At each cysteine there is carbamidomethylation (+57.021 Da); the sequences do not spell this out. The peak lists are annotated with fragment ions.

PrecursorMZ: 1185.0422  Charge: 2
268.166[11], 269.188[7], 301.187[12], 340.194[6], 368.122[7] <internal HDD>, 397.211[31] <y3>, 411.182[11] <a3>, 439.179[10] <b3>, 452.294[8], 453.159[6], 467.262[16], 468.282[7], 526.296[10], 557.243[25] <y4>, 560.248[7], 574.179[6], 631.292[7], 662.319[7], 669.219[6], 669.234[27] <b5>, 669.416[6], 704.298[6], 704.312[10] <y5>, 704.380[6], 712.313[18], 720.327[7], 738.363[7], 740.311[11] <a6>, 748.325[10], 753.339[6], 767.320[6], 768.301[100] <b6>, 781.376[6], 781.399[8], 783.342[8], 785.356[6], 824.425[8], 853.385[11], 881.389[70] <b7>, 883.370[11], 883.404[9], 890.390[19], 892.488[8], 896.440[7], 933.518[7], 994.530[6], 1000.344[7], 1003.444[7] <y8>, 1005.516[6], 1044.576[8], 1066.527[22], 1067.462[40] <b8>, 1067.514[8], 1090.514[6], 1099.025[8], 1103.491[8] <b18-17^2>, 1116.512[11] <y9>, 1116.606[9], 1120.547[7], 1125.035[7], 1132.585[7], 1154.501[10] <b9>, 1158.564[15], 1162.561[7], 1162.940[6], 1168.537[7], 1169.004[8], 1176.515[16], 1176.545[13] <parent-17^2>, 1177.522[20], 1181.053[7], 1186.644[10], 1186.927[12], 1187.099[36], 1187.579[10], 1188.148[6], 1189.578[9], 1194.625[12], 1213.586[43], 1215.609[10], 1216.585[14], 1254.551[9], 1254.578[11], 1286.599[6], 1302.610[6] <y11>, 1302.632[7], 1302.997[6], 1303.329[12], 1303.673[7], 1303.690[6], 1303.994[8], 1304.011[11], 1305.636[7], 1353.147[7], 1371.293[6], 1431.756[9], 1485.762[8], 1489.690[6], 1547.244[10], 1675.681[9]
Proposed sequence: [Acetyl]-MQHDDVIWSVLNGQFCSYK, high
Modifications: acetylation on the N-terminus
Chemical formula: C105H153N27O32S2
Calculated monoisotopic mass: 2368.0616 Da
Precursor error: +3.5 ppm
Matched intensity: 33%
Backbone bonds with an ion: 11 of 18
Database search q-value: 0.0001
Order not fixed by the main ion series: M1-H3, N12-Q14, S17-K19

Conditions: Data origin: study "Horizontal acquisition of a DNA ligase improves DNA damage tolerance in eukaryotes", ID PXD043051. In terms of species, the sample is from Adineta vaga. The sample: material: whole animal soluble protein extract. The peptides result from digestion with trypsin. Data acquired on timsTOF Pro.